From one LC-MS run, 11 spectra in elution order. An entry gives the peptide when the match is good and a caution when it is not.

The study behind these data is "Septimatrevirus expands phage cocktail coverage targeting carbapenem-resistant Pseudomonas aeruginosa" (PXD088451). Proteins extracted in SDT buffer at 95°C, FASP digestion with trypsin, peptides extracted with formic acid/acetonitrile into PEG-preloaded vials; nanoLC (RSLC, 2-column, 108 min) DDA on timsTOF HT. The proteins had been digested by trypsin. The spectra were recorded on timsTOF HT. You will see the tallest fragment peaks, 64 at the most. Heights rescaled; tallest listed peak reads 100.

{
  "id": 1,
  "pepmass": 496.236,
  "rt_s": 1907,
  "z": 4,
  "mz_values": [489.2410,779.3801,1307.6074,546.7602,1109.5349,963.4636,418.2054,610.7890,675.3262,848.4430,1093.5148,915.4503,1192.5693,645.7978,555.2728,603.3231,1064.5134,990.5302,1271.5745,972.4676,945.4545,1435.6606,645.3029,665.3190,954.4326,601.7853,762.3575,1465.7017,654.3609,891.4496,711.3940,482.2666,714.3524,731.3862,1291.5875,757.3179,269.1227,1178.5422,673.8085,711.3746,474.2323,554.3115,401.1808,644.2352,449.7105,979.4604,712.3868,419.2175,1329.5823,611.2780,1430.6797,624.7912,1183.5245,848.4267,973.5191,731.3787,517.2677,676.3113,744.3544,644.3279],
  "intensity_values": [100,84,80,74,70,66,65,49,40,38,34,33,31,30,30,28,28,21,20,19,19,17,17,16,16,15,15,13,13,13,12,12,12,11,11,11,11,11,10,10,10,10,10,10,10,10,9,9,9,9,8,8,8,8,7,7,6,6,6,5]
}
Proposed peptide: ERPVATGHDEQSWAQN(deam)R (confidence 85%); alternatively ERPVATGHDEQSWAQ(deam)NR (confidence 10%)
These differ only in where the modification sits.
Bonds covered: 10 of 16; Neutral mass: 1980.915 Da; Stretches of unproven order: E1-V4, A5-T6, Q15-R17
Fragment ions (top candidate): b2-NH3 at 269.1227, y3-NH3 at 401.1808, y3 at 418.2054, b4 at 482.2666, y4 at 489.2410, b10++ at 546.7602, b11-H2O++ at 601.7853, b11++ at 610.7890, b12-H2O++ at 645.3029, b12-NH3++ at 645.7978, b6 at 654.3609, y5 at 675.3262, b7 at 711.3746, y6-H2O at 744.3544, y6 at 762.3575, b8 at 848.4430, b9-H2O at 945.4545, b9 at 963.4636, b12 at 1307.6074

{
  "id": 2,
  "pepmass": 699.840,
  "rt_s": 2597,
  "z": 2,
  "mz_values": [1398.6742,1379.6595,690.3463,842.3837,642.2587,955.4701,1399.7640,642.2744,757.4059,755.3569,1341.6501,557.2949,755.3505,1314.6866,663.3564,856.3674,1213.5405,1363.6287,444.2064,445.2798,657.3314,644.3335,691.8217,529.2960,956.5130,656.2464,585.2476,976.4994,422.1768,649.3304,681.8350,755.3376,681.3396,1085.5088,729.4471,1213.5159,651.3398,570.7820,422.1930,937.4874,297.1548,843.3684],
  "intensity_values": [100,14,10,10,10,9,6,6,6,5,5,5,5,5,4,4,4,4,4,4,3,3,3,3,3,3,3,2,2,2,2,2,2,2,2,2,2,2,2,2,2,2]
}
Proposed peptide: GKED(me)LSLGYSC(cam)R (confidence 85%); alternatively something unlisted (confidence 15%)
Bonds covered: 8 of 11; Protein match: Virion protein (A0A6M4B745); Residues: 124-135; Neutral mass: 1397.665 Da; Stretches of unproven order: E3-D4, S10-R12
Fragment ions: b3-H2O at 297.1548, y3 at 422.1768, b4 at 444.2064, a5 at 529.2960, b5 at 557.2949, y4 at 585.2476, y5 at 642.2587, b6 at 644.3335, y6 at 755.3505, b7 at 757.4059, y7 at 842.3837, y8 at 955.4701, y10 at 1213.5405, y11 at 1341.6501, precursor at 1398.6742

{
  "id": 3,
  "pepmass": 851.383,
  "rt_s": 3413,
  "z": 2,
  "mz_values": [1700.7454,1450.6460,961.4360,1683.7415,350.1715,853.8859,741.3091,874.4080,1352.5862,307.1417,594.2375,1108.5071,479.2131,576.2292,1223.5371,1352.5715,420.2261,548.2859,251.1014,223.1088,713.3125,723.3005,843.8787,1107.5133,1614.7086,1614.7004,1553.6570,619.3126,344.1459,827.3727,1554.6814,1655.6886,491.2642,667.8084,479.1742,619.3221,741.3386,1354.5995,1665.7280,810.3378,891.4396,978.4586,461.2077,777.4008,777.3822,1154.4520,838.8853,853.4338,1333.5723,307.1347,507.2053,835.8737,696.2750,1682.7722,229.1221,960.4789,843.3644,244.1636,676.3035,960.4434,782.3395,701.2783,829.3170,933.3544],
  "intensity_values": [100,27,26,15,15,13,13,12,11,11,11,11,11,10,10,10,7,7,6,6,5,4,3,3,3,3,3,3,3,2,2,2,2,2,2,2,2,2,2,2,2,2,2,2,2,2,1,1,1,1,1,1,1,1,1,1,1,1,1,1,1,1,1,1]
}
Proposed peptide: SYVEDFSN(-nh3)GTAGALC(cam)K (confidence 75%); alternatively something unlisted (confidence 25%)
Neutral mass: 1700.751 Da
Fragment ions: a2 at 223.1088, b2 at 251.1014, y2 at 307.1417, int(VED) at 344.1459, b3 at 350.1715, y3 at 420.2261, b4-H2O at 461.2077, int(EDFS) at 479.1742, b4 at 479.2131, y4 at 491.2642, int(YVED) at 507.2053, y5 at 548.2859, b5-H2O at 576.2292, b5 at 594.2375, y6 at 619.3221, a6 at 713.3125, b6-H2O at 723.3005, b6 at 741.3091, y8 at 777.4008, b7-H2O at 810.3378, y9 at 874.4080, y10 at 961.4360, y11 at 1108.5071, b11 at 1154.4520, y12 at 1223.5371, y13 at 1352.5715, y15 at 1614.7086

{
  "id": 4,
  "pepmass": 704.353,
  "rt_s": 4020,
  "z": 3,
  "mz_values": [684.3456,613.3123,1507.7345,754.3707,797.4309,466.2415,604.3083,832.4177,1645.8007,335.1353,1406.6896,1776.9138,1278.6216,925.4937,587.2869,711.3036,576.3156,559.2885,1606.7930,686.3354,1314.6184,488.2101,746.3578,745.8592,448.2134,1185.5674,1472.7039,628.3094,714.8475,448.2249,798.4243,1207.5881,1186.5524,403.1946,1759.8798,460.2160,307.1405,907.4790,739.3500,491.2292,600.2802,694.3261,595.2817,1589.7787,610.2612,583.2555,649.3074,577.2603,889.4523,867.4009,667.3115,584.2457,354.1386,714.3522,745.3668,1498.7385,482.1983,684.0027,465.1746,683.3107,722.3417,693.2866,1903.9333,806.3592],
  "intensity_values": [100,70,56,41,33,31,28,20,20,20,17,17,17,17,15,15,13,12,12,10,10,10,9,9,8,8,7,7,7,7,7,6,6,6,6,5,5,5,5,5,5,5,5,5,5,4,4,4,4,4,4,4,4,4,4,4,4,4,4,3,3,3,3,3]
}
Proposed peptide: GNYIGVTQAN(-nh3)GQQLAFYQR (confidence 50%); alternatively GNYIGVTQANGQ(-nh3)QLAFYQR (confidence 20%); alternatively something unlisted (confidence 30%)
These differ only in where the modification sits.
Neutral mass: 2110.037 Da
Fragment ions (top candidate): a3 at 307.1405, b3 at 335.1353, int(QAN(-nh3)G) at 354.1386, b4 at 448.2134, y3 at 466.2415, b5-NH3 at 488.2101, a6 at 576.3156, b6-NH3 at 587.2869, b6 at 604.3083, y4 at 613.3123, y5-NH3 at 667.3115, y5 at 684.3456, y13-H2O++ at 745.3668, y13-NH3++ at 745.8592, y13-NH3++ iso1 at 746.3578, y13++ at 754.3707, y6 at 797.4309, y15++ at 832.4177, y7 at 925.4937, b12 at 1186.5524, y10 at 1207.5881, y11 at 1278.6216, b13 at 1314.6184, y12 at 1406.6896, b15 at 1498.7385, y13 at 1507.7345, y14-NH3 at 1589.7787, y14 at 1606.7930, b16 at 1645.8007, y16-NH3 at 1759.8798, y16 at 1776.9138

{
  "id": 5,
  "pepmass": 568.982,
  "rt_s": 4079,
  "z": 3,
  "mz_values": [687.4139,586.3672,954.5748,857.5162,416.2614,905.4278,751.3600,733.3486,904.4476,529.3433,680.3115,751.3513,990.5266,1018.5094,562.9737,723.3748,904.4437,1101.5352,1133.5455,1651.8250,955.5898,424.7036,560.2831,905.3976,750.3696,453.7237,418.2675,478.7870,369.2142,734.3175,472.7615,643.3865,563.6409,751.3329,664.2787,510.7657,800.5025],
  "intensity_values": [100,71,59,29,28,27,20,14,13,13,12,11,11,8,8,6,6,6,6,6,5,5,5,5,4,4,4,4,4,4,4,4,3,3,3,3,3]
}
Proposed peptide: WLHN(deam)QAPGITGLIQR (confidence 75%); alternatively WLHNQ(deam)APGITGLIQR (confidence 15%)
These differ only in where the modification sits.
Protein match: Uncharacterized protein (A0A6M4B741); Residues: 16-30; Neutral mass: 1703.924 Da
Fragment ions (top candidate): int(PGIT) at 369.2142, y3 at 416.2614, b7++ at 424.7036, y4 at 529.3433, b10++ at 560.2831, precursor-H2O+++ at 562.9737, y5 at 586.3672, b5 at 680.3115, y6 at 687.4139, b6-H2O at 733.3486, b6-NH3 at 734.3175, b6 at 751.3513, y7 at 800.5025, y8 at 857.5162, b8 at 905.4278, y9 at 954.5748, b9 at 1018.5094, b10-H2O at 1101.5352

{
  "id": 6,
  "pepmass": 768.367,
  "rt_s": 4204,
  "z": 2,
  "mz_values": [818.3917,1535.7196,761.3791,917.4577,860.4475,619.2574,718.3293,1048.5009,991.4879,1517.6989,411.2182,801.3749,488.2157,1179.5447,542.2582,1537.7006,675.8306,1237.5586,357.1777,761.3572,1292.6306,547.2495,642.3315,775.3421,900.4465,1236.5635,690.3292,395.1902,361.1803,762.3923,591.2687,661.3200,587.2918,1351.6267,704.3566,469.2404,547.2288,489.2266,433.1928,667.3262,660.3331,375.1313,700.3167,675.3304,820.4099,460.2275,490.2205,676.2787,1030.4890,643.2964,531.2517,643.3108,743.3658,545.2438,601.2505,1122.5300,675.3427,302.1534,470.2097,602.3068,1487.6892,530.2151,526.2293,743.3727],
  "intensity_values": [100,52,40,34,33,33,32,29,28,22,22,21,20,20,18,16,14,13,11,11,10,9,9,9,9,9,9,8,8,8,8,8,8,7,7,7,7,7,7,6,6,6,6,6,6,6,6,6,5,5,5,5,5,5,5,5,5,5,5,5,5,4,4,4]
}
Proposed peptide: GELGMMVGTLE(cam)EGR (confidence 65%); alternatively GELGMMVGTLEE(cam)GR (confidence 5%); alternatively something unlisted (confidence 30%)
These differ only in where the modification sits.
Neutral mass: 1534.719 Da
Fragment ions (top candidate): int(LGM) at 302.1534, b4 at 357.1777, y3 at 361.1803, int(LGMM) at 433.1928, b5-H2O at 470.2097, b5 at 488.2157, y4-NH3 at 530.2151, y4 at 547.2495, b6-H2O at 601.2505, b6 at 619.2574, y5-H2O at 642.3315, y5-NH3 at 643.3108, y5 at 660.3331, y12++ at 675.3304, a7 at 690.3292, b7-H2O at 700.3167, b7 at 718.3293, y6-H2O at 743.3658, y6 at 761.3791, b8 at 775.3421, y7-NH3 at 801.3749, y7 at 818.3917, y8-NH3 at 900.4465, y8 at 917.4577, y9-H2O at 1030.4890, y9 at 1048.5009, y10 at 1179.5447, y11 at 1236.5635, y11 iso1 at 1237.5586, precursor at 1535.7196

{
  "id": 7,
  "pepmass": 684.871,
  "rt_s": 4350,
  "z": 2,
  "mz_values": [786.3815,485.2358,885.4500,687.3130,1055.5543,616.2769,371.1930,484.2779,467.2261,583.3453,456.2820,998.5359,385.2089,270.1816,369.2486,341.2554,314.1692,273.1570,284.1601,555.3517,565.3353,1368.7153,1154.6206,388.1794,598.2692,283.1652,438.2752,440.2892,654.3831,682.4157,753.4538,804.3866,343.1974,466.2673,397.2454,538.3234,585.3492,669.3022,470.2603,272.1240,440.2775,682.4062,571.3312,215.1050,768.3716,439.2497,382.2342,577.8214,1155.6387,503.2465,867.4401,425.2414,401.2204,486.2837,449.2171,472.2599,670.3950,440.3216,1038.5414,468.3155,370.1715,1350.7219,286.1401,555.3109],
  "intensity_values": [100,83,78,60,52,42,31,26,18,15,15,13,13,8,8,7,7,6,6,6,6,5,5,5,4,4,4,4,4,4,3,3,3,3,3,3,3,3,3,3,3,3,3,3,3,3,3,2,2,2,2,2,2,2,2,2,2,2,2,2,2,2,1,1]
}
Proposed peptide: DVVGLVVAMPDGS(-h2o)K (confidence 75%); alternatively DVVGLVVAMPD(-h2o)GSK (confidence 10%)
These differ only in where the modification sits.
Protein match: Tail fiber protein (A0A6M4B9N9); Residues: 96-109; Neutral mass: 1367.727 Da
Fragment ions (top candidate): b2 at 215.1050, int(VGL) at 270.1816, y3 at 273.1570, b3 at 314.1692, a4 at 343.1974, int(VVGL) at 369.2486, y4-H2O at 370.1715, b4 at 371.1930, y4 at 388.1794, int(VVAM) at 401.2204, a5 at 456.2820, b5-H2O at 466.2673, y5-H2O at 467.2261, b5 at 484.2779, y5 at 485.2358, a6 at 555.3517, b6-H2O at 565.3353, y12++ at 577.8214, b6 at 583.3453, y6-H2O at 598.2692, y6 at 616.2769, y7-H2O at 669.3022, b7 at 682.4157, y7 at 687.3130, b8 at 753.4538, y8-H2O at 768.3716, y8 at 786.3815, y9-H2O at 867.4401, y9 at 885.4500, y10 at 998.5359, y11-NH3 at 1038.5414, y11 at 1055.5543, y12 at 1154.6206, precursor at 1368.7153

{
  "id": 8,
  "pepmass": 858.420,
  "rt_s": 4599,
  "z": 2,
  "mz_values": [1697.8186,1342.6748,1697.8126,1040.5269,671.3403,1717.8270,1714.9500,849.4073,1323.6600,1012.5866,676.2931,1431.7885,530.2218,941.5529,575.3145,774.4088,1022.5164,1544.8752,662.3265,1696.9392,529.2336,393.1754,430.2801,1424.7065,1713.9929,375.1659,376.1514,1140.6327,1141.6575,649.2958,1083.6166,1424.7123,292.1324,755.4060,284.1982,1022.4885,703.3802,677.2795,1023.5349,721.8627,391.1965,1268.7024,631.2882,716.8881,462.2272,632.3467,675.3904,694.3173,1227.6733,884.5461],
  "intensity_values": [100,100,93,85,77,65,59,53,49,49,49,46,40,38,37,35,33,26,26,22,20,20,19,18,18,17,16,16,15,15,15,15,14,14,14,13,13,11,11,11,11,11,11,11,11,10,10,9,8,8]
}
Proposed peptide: QYTPGFPGDLIED(-h2o)GPK (confidence 15%); alternatively QYTPGFPGD(-h2o)LIEDGPK (confidence 10%); alternatively QYTPGFPGDLIE(-h2o)DGPK (confidence 10%); alternatively something unlisted (confidence 65%)
These differ only in where the modification sits.
Neutral mass: 1714.825 Da
Fragment ions (top candidate): b2 at 292.1324, b3-H2O at 375.1659, b3-NH3 at 376.1514, b3 at 393.1754, b5-H2O at 529.2336, b5-NH3 at 530.2218, y13++ at 662.3265, b6-NH3 at 677.2795, b6 at 694.3173, precursor-H2O++ at 849.4073, y10 at 1022.5164, y13 at 1323.6600, y14 at 1424.7065

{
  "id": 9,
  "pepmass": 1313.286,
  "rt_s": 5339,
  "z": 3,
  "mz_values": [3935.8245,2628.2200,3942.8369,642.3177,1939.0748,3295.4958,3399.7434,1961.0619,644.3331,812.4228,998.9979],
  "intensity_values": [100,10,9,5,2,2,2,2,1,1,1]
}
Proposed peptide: KIDEN(deam)GYM(ox)TIEGC(cam)PISSYGVFQYSAGQLGLPGDPTR (confidence 40%); alternatively KIDENGYM(ox)TIEGC(cam)PISSYGVFQYSAGQLGLPGDPTR isolated at M+1 (confidence 10%); alternatively something unlisted (confidence 50%)
Neutral mass: 3936.836 Da
Fragment ions (top candidate): y6 at 642.3177, y8 at 812.4228

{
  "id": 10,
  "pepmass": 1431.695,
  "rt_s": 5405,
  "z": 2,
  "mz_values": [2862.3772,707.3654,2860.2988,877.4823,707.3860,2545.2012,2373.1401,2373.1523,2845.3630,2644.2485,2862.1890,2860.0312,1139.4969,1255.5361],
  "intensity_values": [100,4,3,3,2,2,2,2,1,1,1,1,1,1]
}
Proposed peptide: FAVGDGTQDTFN(deam)LSSPAYIGLPTSGAFK (confidence 50%); alternatively something unlisted (confidence 50%)
Neutral mass: 2861.375 Da
Fragment ions: y7 at 707.3654, y9 at 877.4823, b11 at 1139.4969, y23 at 2373.1523, y25 at 2545.2012, y26 at 2644.2485, precursor at 2862.3772

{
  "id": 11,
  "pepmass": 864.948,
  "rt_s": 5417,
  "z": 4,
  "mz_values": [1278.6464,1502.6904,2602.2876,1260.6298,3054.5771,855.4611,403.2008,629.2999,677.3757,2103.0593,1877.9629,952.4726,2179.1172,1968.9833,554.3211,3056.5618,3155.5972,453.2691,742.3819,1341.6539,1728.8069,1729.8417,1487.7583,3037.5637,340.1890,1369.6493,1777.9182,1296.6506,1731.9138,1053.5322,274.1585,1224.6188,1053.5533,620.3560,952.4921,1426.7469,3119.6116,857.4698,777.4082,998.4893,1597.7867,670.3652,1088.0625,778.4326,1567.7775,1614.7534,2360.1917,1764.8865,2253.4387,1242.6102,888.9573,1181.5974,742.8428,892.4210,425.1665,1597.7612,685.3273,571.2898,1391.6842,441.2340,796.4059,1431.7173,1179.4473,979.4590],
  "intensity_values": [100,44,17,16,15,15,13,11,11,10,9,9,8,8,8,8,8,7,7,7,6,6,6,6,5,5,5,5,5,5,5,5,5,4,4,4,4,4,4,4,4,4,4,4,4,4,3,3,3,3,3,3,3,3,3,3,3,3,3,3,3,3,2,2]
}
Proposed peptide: (cam)-MITPELIPSPFAAQGDKDPIPQTSSTGFANLR (confidence 60%); alternatively M(cam)ITPELIPSPFAAQGDKDPIPQTSSTGFANLR (confidence 10%); alternatively something unlisted (confidence 30%)
These differ only in where the modification sits.
Neutral mass: 3455.763 Da
Fragment ions (top candidate): a2 at 274.1585, int(PEL) at 340.1890, b3 at 403.2008, int(ITPE) at 441.2340, int(PELI) at 453.2691, int(PSPFAA) at 571.2898, y5 at 620.3560, b5 at 629.2999, y6 at 677.3757, b6 at 742.3819, y7 at 778.4326, b7 at 855.4611, y18++ at 952.4726, y9 at 952.4921, y10 at 1053.5322, y11 at 1181.5974, y12-H2O at 1260.6298, y12 at 1278.6464, b24++ at 1296.6506, y16 at 1731.9138, b18 at 1968.9833, y20 at 2103.0593, b20 at 2179.1172, y25 at 2602.2876, y29-NH3 at 3037.5637, y29 at 3054.5771, y30 at 3155.5972